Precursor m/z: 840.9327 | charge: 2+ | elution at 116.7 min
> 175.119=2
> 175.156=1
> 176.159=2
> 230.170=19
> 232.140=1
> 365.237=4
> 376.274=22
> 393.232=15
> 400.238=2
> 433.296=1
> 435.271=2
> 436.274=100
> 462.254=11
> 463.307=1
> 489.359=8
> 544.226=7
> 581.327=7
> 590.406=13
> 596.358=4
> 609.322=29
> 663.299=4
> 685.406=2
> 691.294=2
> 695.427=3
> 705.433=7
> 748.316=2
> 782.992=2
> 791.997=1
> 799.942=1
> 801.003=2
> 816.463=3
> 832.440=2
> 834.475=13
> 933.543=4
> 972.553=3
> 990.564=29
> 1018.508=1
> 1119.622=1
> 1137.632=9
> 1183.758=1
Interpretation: [TMT6plex]-YC[Trioxidation]FGVEDTLK[TMT6plex] (probable)
Modified residues: a TMT 6/10/11-plex tag on the N-terminus, trioxidation on C2 and a TMT 6/10/11-plex tag on K10
Chemical formula: C69[13C]8H119N13[15N]2O24S
Calculated monoisotopic mass: 1679.8482 Da
Precursor error: +1.6 ppm
Explained intensity: 48%
Protein: Eukaryotic peptide chain release factor subunit 1 (ETF1, P62495)
Explained peaks: 230.170 whole tag | 365.237 a_1 | 376.274 y_1 | 393.232 b_1 | 489.359 y_2 | 544.226 b_2 | 590.406 y_3 | 663.299 a_3 | 691.294 b_3 | 705.433 y_4 | 748.316 b_4 | 816.463 y_5-H2O | 834.475 y_5 | 933.543 y_6 | 972.553 y_7-H2O | 990.564 y_7 | 1119.622 y_8-H2O | 1137.632 y_8

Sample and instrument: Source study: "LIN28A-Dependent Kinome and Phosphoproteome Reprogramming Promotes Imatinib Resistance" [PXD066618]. The sample analysed here came from Homo sapiens. Recorded for this sample: material: cells; medium: IMDM with GlutaMAX and 10% fetal bovine serum; extract: pSer/pThr phosphopeptides (Ti4+-IMAC). Protease for the digest: trypsin. Fragmentation: HCD; instrument: Q Exactive Plus.